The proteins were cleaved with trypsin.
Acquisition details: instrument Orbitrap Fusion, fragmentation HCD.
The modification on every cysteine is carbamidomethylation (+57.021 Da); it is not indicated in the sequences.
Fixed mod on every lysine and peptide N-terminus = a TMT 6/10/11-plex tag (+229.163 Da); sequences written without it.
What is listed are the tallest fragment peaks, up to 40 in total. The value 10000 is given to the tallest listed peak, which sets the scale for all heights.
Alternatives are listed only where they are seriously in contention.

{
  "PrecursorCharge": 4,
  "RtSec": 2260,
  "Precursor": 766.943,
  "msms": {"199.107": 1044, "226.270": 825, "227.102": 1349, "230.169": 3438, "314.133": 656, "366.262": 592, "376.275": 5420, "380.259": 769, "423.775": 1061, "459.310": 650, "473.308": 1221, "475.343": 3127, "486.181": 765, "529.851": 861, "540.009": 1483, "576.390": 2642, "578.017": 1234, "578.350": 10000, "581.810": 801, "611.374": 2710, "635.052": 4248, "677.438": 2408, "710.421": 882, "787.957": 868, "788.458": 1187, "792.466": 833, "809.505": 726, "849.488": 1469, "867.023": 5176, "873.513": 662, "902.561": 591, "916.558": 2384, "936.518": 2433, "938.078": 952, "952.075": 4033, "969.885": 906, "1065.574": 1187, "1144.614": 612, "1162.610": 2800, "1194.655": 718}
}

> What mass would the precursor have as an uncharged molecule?
The m/z less the proton mass (1.00728), all multiplied by 4, is 3063.743 Da.

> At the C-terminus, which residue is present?
Lysine, i.e. K.

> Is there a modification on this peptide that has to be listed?
No, there is none to report.

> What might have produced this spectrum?
KTASVLSKDDVAPESGDTTVK, almost certain

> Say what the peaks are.
int(PE-CO) at 199.107 | int(PE) at 227.102 | intact tag at 230.169 | int(PES) at 314.133 | y1 at 376.275 | b3 2+ at 380.259 | b4 2+ at 423.775 | b5 2+ at 473.308 | y2 at 475.343 | int(PESGD) at 486.181 | b6 2+ at 529.851 | b9 3+ at 540.009 | y3 at 576.390 | b10 3+ at 578.350 | y9 2+ at 581.810 | b11 3+ at 611.374 | b12 3+ at 635.052 | y4 at 677.438 | b14 3+ at 710.421 | y5 at 792.466 | b9 2+ at 809.505 | y6 at 849.488 | b10 2+ at 867.023 | b11 2+ at 916.558 | y7 at 936.518 | b12 2+ at 952.075 | y9 at 1162.610 | b17 2+ at 1194.655

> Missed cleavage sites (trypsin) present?
2 found, after K1 and K8.

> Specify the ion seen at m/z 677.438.
Assignment for m/z 677.438: y4, i.e. the last 4 residues (TTVK), charge 1+.

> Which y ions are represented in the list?
y1, y2, y3, y4, y5, y6, y7 and y9.

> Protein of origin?
Ribosomal L1 domain-containing protein 1 (RSL1D1, O76021), residues 311 to 331.